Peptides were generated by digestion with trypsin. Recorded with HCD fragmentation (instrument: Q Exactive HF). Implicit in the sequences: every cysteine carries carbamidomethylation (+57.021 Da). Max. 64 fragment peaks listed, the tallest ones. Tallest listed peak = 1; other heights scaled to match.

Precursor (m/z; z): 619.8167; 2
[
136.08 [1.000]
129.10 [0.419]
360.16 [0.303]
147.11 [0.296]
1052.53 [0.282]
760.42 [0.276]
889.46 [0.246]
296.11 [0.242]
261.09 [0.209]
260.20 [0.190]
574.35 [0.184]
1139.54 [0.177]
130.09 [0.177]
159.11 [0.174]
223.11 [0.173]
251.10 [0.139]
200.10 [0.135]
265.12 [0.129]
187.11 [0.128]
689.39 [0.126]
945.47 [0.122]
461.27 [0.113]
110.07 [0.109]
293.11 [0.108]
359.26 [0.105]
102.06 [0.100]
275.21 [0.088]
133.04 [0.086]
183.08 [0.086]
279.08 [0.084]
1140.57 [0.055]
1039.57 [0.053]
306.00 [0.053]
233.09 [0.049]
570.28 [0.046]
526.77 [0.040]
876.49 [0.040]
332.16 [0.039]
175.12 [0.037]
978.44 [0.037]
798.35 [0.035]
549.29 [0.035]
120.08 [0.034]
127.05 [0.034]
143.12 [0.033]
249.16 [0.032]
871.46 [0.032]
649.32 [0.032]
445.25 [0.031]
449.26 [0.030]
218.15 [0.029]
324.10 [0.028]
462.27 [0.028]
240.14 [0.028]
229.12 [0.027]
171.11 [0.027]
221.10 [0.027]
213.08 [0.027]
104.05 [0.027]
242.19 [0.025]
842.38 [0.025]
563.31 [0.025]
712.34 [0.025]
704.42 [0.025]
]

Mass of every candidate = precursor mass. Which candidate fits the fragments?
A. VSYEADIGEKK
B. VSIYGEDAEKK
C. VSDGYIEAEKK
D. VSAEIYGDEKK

Choice A, VSYEADIGEKK.

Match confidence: 99%
Peak annotations:
ion	m/z
immonium Y	136.08
y1-H2O	129.10
y1	147.11
y9	1052.53
y7	760.42
y8	889.46
y5	574.35
y10	1139.54
y1-NH3	130.09
a2	159.11
internal SY-CO	223.11
internal SY	251.10
internal YE-CO	265.12
b2	187.11
y6	689.39
y4	461.27
internal YE	293.11
immonium E	102.06
y2	275.21
internal SY-H2O	233.09
y10++	570.28
y9++	526.77
b3-H2O	332.16
internal IG-CO	143.12
y8-H2O	871.46
internal DI	229.12
internal IG	171.11